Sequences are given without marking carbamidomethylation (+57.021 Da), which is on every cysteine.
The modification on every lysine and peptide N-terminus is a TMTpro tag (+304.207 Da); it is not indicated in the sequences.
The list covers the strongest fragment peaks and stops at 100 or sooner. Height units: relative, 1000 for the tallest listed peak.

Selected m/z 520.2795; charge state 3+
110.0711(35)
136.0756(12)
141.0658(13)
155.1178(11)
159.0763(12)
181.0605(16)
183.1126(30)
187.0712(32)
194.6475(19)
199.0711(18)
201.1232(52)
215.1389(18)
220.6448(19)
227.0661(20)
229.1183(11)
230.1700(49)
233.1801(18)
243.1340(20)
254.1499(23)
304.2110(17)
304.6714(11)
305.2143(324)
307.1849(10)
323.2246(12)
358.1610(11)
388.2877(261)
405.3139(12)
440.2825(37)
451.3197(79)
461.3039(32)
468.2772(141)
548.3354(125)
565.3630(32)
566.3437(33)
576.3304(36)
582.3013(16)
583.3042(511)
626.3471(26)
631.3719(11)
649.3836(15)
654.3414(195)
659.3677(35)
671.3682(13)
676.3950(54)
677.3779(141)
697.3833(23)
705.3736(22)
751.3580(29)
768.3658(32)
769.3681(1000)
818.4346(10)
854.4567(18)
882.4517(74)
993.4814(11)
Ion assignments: y1 +K at 451.3197; y2 +N[Ammonia-loss] at 548.3354; y3 +E at 677.3779; b1 +Y at 468.2772; b2 +D at 583.3042; b3 +A at 654.3414; b4 +D at 769.3681; b5 +L at 882.4517; y3-H2O at 659.3677; b4-H2O at 751.3580; b6-H2O at 993.4814; a1 at 440.2825; a3 at 626.3471; a5 at 854.4567; internal DA-CO at 159.0763; internal DA at 187.0712; internal EN[Ammonia-loss]-CO at 199.0711; internal DL-CO at 201.1232; internal LE-CO at 215.1389; internal EN[Ammonia-loss] at 227.0661; internal DL at 229.1183; internal LE at 243.1340; internal DLE at 358.1610; immonium Y at 136.0756; tag ion at 305.2143
Interpretation: YDADLEN[Ammonia-loss]K (likely)
Precursor neutral mass: 1557.817 Da

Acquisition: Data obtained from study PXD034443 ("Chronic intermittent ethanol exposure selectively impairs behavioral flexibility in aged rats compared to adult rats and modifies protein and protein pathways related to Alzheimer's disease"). Derived from Rattus norvegicus. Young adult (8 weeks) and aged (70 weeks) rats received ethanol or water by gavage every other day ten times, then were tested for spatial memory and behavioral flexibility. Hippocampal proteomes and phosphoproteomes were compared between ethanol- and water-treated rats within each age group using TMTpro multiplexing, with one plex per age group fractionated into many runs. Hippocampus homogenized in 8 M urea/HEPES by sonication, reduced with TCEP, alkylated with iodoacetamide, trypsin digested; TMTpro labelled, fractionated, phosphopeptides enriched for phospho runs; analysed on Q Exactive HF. Conditions of this sample: material: hippocampus; time: young adult (8 weeks old at start); tmt mix: ethanol gavage and water gavage rats; fraction: 17. Digest: trypsin. MS instrument: Q Exactive HF.